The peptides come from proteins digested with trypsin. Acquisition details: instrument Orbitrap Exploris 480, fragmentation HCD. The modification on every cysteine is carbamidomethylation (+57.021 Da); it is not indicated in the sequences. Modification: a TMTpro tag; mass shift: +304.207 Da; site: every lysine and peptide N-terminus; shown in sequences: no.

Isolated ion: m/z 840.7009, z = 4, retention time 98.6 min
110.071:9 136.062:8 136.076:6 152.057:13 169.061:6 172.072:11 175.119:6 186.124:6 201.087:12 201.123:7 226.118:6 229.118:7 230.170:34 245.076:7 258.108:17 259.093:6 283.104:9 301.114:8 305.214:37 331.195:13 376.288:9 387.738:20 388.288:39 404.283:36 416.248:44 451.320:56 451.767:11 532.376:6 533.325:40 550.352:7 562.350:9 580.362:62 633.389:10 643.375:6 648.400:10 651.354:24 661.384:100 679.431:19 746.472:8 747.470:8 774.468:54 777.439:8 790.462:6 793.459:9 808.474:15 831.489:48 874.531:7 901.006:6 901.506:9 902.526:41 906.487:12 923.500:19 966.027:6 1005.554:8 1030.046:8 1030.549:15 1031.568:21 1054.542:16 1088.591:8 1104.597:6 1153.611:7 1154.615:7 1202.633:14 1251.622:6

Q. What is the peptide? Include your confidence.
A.
1. VEQLGAEGNVEESQKVMDEVEK (confidence 99%)

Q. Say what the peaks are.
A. {"int(GN)": 172.072, "int(AE)": 201.087, "int(VE-CO)": 201.123, "int(VE)": 229.118, "int(DE)": 245.076, "int(EQ)": 258.108, "int(EE)": 259.093, "int(EGN-H2O)": 283.104, "int(EGN)": 301.114, "intact tag": 305.214, "a1": 376.288, "b1": 404.283, "y1": 451.320, "int(KV)": 532.376, "b2": 533.325, "y2-H2O": 562.350, "y2": 580.362, "a3": 633.389, "b3-H2O": 643.375, "int(SQK)": 648.400, "b3": 661.384, "y3": 679.431, "a4": 746.472, "int(SQKV)": 747.470, "b4": 774.468, "int(ESQK)": 777.439, "y4-H2O": 790.462, "y8^2": 793.459, "y4": 808.474, "b5": 831.489, "a6": 874.531, "y10^2": 901.006, "y10^2+i": 901.506, "b6": 902.526, "y5": 923.500, "y12^2": 1030.046, "y12^2+i": 1030.549, "b7": 1031.568, "y6": 1054.542, "b8": 1088.591, "y7": 1153.611, "y7+i": 1154.615, "b9": 1202.633}

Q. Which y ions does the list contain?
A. y1, y2, y3, y4, y5, y6, y7, y8, y10 and y12.

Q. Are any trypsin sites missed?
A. 1, located after K15.